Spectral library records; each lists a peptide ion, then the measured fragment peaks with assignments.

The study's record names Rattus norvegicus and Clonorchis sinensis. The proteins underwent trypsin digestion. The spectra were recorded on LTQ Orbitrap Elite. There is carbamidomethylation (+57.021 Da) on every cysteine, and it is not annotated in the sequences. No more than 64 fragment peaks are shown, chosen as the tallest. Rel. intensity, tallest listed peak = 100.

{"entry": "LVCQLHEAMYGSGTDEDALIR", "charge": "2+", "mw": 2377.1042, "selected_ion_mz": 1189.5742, "mass_to_charge": [101.072, 110.072, 112.088, 116.071, 129.103, 133.044, 136.077, 158.093, 159.093, 166.062, 175.120, 178.066, 178.135, 185.166, 198.089, 199.109, 211.120, 213.161, 223.157, 227.104, 234.125, 239.116, 249.100, 251.152, 260.108, 267.111, 271.178, 272.072, 282.184, 288.205, 289.098, 320.137, 329.196, 338.148, 373.193, 380.195, 388.168, 390.220, 401.289, 402.183, 410.243, 451.231, 469.189, 472.327, 487.221, 490.243, 501.253, 511.245, 539.242, 583.286, 587.354, 614.338, 716.412, 723.404, 751.396, 832.451, 880.443, 951.483, 1133.552, 1296.617, 1427.656, 1498.695, 1627.742, 1764.799], "I": [7, 74, 8, 7, 14, 61, 14, 11, 7, 6, 95, 50, 9, 39, 8, 7, 14, 33, 9, 19, 7, 15, 8, 18, 11, 32, 18, 11, 6, 11, 96, 15, 7, 17, 39, 12, 15, 14, 8, 29, 9, 7, 7, 100, 10, 8, 21, 7, 7, 6, 14, 9, 29, 9, 8, 18, 10, 10, 14, 15, 12, 19, 14, 10], "ion": ["immonium Q", "immonium H", "immonium R-NH3", "", "", "immonium C(cam)", "immonium Y", "y1-NH3", "", "", "y1", "", "", "a2", "", "", "", "b2", "int. LH-CO", "", "", "int. HE-CO", "int. HE-H2O", "int. LH", "int. VC", "int. HE", "y2-NH3", "", "", "y2", "int. CQ", "int. HEA-H2O", "", "int. HEA", "b3", "int. LHE", "int. VCQ", "", "y3", "int. CQL", "", "int. LHEA", "int. HEAM", "y4", "", "", "b4", "", "int. CQLH", "", "y5", "b5", "", "a6", "b6", "", "b7", "b8", "y11", "y12", "y13", "y14", "y15", "y16"]}
Conf.: 99%